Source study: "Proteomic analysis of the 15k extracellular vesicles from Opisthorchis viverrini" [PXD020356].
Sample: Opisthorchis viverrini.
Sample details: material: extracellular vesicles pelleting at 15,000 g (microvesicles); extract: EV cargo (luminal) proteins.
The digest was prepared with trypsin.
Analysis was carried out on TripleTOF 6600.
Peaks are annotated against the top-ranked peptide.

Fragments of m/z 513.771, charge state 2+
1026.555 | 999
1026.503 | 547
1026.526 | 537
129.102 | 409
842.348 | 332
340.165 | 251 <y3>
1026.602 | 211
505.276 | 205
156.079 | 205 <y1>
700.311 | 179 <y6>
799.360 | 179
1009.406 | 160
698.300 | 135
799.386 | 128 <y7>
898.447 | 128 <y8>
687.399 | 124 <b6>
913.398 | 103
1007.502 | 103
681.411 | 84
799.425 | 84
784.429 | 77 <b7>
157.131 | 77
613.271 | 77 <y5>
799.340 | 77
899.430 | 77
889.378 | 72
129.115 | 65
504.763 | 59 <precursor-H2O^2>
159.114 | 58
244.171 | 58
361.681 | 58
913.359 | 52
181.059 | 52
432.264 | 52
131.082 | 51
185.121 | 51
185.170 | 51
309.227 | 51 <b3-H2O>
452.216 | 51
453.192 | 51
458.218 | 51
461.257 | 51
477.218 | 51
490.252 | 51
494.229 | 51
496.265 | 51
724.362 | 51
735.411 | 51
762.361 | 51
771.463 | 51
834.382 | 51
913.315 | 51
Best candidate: KVVSC(+57.02)LPSH
Assignment confidence: secure
Mods: carbamidomethylation on C5 | Chemical formula: C44H75N13O13S | Monoisotopic mass: 1025.5328 Da | Order not shown by the fragments: C5-L6